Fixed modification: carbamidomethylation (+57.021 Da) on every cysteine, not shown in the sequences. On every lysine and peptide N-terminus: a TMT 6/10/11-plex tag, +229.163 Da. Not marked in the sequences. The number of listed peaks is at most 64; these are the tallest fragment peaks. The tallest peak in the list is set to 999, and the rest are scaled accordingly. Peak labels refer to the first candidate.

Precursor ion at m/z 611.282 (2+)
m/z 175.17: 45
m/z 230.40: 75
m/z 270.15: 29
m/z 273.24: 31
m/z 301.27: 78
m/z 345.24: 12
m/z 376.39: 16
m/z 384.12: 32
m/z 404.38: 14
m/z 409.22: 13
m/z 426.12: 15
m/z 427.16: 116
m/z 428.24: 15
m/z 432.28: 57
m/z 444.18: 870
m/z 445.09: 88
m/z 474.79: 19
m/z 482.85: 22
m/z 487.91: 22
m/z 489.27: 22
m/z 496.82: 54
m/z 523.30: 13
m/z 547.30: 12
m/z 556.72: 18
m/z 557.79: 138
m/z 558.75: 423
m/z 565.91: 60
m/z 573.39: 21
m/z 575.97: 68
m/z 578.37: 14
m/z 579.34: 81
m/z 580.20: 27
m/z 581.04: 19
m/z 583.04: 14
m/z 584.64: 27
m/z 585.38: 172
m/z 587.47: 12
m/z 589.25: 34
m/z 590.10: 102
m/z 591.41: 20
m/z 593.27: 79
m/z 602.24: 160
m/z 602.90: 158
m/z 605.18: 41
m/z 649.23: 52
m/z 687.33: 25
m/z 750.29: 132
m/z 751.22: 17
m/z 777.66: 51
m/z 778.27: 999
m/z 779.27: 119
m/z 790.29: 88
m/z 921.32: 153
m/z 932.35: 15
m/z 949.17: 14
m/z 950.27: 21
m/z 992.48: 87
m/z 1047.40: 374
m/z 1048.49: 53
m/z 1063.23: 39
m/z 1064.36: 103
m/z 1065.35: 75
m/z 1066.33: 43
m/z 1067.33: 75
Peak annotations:
778.27: b5
444.18: y4
1047.40: b8
602.24: precursor-18^2+
921.32: y8
750.29: a5
779.27: b5 M+1
427.16: y4-17
445.09: y4 M+1
790.29: y7
301.27: b1
432.28: b2
1048.49: b8 M+1
649.23: b4
175.17: y1
273.24: a1
489.27: b3
932.35: b7
428.24: y4-17 M+1
First choice: AMGCEPGDR, confident
Elemental formula: C45[13C]4H81N14[15N]O17S2
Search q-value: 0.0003
Source protein: Mitochondrial basic amino acids transporter (Slc25a29, Q8BL03)
Protein positions: 178-186
Observed mass: 1220.549 Da
Residues whose order the peaks leave open: P6-G7

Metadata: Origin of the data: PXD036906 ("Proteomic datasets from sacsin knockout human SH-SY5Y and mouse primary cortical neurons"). The origin of the sample is Mus musculus. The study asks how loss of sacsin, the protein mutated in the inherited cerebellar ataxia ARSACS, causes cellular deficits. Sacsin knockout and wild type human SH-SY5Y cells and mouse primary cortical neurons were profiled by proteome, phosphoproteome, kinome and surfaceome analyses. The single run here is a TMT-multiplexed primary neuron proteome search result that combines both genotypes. Proteins were digested with trypsin. Peptide fragmentation: CID. The fragment scans are low resolution (about ±0.5 m/z).